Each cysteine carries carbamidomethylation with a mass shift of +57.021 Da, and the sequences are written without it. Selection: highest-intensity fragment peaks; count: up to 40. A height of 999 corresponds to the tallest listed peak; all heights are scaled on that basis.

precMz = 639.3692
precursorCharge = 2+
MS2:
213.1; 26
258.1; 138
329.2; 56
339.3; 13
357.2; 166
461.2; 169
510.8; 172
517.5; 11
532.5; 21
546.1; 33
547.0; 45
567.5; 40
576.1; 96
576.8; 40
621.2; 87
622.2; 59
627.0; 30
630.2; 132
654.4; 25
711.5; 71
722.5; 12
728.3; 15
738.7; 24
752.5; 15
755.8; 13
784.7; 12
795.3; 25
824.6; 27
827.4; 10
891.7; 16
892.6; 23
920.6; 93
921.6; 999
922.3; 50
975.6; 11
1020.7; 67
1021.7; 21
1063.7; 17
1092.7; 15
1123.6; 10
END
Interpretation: TGVVPIGSNAGGIK[Label:13C(6)15N(2)]
Assignment confidence: 99%
Molecular formula: C49[13C]6H96N14[15N]2O18 | Precursor error: +0.6 ppm | Measured neutral mass: 1276.724 Da
Fragment ions:
921.6	y10
510.8	y11 2+
461.2	y10 2+
357.2	b4
258.1	b3
630.2	precursor-H2O 2+
1020.7	y11
329.2	a4
824.6	y9
654.4	y7
1021.7	y11 M+1
339.3	b4-H2O

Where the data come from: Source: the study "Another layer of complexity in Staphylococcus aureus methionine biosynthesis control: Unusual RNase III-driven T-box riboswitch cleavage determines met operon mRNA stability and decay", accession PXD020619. The biological source of the sample is Staphylococcus aureus subsp. aureus str. Newman. Experimental condition: strain: Newman; material: cells; medium: chemically defined medium without methionine; treatment: methionine addition after methionine deprivation; dose: 10 mM methionine. Proteolysis: trypsin. MS2 resolution: low (0.5 m/z tolerance).